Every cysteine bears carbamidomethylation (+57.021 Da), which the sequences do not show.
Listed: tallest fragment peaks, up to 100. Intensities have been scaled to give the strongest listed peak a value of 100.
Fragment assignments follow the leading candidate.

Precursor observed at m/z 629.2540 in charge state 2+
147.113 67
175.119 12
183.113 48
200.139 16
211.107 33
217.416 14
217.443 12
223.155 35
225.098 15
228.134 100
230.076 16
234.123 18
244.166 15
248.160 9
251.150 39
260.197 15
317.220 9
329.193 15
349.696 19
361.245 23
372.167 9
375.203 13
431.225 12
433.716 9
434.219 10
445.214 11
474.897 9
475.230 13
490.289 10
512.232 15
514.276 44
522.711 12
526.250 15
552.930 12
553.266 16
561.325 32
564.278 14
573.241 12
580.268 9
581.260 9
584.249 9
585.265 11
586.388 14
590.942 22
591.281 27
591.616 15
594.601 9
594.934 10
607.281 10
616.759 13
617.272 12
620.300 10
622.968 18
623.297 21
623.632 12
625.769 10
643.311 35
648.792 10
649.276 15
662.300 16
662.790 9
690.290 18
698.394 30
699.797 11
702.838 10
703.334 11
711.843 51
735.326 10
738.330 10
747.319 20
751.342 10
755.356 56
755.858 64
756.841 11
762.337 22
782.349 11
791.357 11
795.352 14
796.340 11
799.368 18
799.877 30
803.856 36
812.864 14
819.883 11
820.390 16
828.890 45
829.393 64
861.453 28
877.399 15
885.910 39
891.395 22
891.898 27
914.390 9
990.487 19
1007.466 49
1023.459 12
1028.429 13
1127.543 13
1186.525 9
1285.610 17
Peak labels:
147.113,y(1)+ +K
248.160,y(2)+ +T
526.250,y(4)+ +DY
799.368,y(6)+ +SW
914.390,y(7)+ +D
1028.429,y(8)+ +N
230.076,b(2)+ +ND
Peptide call: NDNDSWDYTK
Confidence: leaning
Observed mass: 1256.493 Da

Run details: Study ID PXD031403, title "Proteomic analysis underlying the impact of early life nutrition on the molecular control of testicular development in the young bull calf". The sample was prepared from Bos taurus. Sample conditions: material: testes parenchyma. Proteolytic enzyme: trypsin. Spectra were recorded on Q Exactive using HCD fragmentation.